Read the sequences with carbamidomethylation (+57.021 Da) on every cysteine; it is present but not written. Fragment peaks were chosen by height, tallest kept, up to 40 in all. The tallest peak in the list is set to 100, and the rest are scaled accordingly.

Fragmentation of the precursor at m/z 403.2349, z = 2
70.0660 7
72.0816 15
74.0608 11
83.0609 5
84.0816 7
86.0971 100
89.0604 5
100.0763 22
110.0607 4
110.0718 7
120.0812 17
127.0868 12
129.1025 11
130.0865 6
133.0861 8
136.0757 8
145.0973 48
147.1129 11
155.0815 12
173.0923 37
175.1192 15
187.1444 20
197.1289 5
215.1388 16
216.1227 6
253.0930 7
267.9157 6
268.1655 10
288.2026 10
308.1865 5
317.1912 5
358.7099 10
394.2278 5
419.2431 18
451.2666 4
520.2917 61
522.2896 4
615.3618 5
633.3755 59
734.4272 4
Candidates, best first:
* ATLTMLR | 99%
Monoisotopic mass: 804.4528 Da
Neutral mass: 804.455 Da
Order not fixed by the main ion series: none
Assigned peaks: T immonium 74.06, L/I immonium 86.10, a2 145.10, b2-H2O 155.08, b2 173.09, y1 175.12, int(TL-CO) 187.14, int(TL-H2O) 197.13, int(TL) 215.14, b3-H2O 268.17, y2 288.20, y5-H2O^2 308.19, y5^2 317.19, y6-H2O^2 358.71, precursor-H2O^2 394.23, y3 419.24, y4 520.29, y5-H2O 615.36, y5 633.38, y6 734.43

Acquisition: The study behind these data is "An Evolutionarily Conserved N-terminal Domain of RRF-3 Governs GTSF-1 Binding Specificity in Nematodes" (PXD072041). Organisms in this study: Caenorhabditis briggsae and Pristionchus pacificus. Digestion was done with trypsin. Spectra were recorded on Q Exactive Plus using HCD fragmentation.